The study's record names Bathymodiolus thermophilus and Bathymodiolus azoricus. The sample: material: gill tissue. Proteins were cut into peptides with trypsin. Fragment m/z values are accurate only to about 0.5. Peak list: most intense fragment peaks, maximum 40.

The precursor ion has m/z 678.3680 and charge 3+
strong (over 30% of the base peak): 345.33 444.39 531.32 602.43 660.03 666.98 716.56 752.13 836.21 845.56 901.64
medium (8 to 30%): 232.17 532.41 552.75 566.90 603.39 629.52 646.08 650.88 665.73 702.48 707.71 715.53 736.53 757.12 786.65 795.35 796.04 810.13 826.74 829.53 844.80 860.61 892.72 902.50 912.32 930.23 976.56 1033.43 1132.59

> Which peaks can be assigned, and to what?
232.17: y2, 345.33: y3, 444.39: y4, 531.32: y5, 602.43: y6, 715.53: y7, 829.53: b7, 976.56: b8, 1132.59: b10, 566.90: b10^2+, 660.03: b12^2+, 716.56: b13^2+, 752.13: b14^2+, 795.35: b15^2+, 930.23: b18^2+, 650.88: b12-H2O^2+, 786.65: b15-H2O^2+, 836.21: b16-H2O^2+, 892.72: b17-H2O^2+, 901.64: y9 or b17^2+, 532.41: y5 isotope, 603.39: y6 isotope

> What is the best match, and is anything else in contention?
LEDKITEFGVGEIASVIGR
How sure: 99%

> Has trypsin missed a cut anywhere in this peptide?
1: after K4.

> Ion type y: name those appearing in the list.
y2, y3, y4, y5, y6 and y7.

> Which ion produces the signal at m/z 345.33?
m/z 345.33 represents y3, namely the last 3 residues (IGR), charge 1+.

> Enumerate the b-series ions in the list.
b7, b8, b10, b12, b13, b14, b15 and b18.